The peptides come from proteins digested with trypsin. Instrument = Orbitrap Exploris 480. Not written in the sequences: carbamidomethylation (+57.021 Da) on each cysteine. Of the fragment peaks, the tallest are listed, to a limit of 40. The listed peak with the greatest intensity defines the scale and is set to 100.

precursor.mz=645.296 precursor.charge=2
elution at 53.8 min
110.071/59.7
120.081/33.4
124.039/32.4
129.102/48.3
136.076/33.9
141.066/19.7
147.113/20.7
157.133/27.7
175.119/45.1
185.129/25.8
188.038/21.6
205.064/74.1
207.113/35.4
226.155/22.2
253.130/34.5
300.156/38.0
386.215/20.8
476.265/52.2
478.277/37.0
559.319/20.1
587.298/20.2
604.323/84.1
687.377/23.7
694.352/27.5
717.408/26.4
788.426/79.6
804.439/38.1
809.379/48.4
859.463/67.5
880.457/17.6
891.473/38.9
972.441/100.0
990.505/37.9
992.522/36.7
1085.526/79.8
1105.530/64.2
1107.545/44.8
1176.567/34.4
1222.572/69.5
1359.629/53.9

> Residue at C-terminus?
Arginine, symbol R.

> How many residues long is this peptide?
Number of residues: 10.

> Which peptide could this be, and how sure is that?
GM[+15.9949]IYDEYINR (confident)

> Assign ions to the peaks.
m/z 175.12: y1
m/z 694.35: y5
m/z 809.38: y6
m/z 972.44: y7
m/z 1085.53: y8
m/z 205.06: b2
m/z 141.07: b2-CH4SO
m/z 136.08: immonium Y
Probably co-isolated: M[+15.9949]GSSVVHDDTSSIQGMIR (3+), giving y4 476.27, y5 604.32, y6 717.41, y7 804.44, y8 891.47, y9 992.52, y10 1107.55, y11 1222.57, y12 1359.63